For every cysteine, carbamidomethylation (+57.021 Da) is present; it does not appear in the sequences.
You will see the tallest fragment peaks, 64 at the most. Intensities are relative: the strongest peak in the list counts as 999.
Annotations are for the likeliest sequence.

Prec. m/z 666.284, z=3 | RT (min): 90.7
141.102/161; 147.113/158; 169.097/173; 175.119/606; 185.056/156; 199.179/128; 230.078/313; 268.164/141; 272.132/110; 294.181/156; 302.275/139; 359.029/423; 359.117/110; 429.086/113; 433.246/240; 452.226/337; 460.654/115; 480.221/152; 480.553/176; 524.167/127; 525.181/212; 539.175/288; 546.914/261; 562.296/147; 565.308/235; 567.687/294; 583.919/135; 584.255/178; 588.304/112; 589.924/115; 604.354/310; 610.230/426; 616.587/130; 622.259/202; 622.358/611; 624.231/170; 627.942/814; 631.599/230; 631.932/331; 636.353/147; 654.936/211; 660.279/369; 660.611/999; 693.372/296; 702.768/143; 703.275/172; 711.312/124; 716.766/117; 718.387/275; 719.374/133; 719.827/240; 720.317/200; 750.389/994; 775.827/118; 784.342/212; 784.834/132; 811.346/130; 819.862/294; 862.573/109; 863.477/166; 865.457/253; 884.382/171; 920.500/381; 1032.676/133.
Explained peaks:
660.611  precursor-NH3³⁺
750.389  y7
627.942  y17³⁺
175.119  y1
920.500  y9
660.279  precursor-H2O³⁺
452.226  y3
230.078  b2
693.372  y6
819.862  y15²⁺
546.914  y15³⁺
719.827  y13²⁺
565.308  y4
784.342  y14²⁺
884.382  y16²⁺
863.477  y8
636.353  y5
811.346  y15-NH3²⁺
711.312  y13-NH3²⁺
775.827  y14-NH3²⁺
589.924  y16³⁺
359.117  b3
272.132  y2-NH3
Top candidate: DNEAEGFFEGLGGAIYNR + a calcium ion in place of two protons (+37.947 Da) (site open)
How sure: probable, 90%
Observed mass: 1995.830 Da

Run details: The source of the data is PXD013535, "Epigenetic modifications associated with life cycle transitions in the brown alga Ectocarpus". This one is from Ectocarpus siliculosus. Protein cleavage by trypsin. Which instrument and fragmentation? Q Exactive HF-X and HCD.